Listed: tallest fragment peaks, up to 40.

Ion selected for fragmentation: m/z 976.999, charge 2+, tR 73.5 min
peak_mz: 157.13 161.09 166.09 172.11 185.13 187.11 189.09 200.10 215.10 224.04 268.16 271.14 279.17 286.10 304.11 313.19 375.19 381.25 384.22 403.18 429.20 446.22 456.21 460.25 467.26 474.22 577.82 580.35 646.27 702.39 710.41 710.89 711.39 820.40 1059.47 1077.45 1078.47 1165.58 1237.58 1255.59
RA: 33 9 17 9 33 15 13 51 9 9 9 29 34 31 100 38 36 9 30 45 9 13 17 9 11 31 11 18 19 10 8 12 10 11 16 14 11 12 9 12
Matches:
- TSDVAGDGTTTATILAQAIF (prob. 90%)
Formula: C84H137N21O32
Theoretical neutral mass: 1951.9739 Da
Bonds covered: 7 of 19
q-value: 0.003
Order taken from the database: T1-S2, G6-D7, G8-A18
Ion assignments:
b3	304.11
AQ internal	200.10
b4	403.18
LAQ internal	313.19
y2	279.17
LA-CO internal	157.13
LA internal	185.13
b3-H2O	286.10
b5	474.22
LAQA internal	384.22
AQA internal	271.14
b7	646.27
b5-H2O	456.21
y1	166.09
b12-H2O	1059.47
DV-CO internal	187.11
a5	446.22
b2	189.09
AQ-CO internal	172.11
y4-H2O	460.25
DV internal	215.10
a2	161.09

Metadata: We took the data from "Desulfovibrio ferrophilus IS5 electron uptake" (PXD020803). The sample originates from Desulfovibrio ferrophilus. Recorded for this sample: strain: IS5; material: whole cells. Proteins were subjected to digestion with trypsin. The mass spectrometer was Q Exactive HF.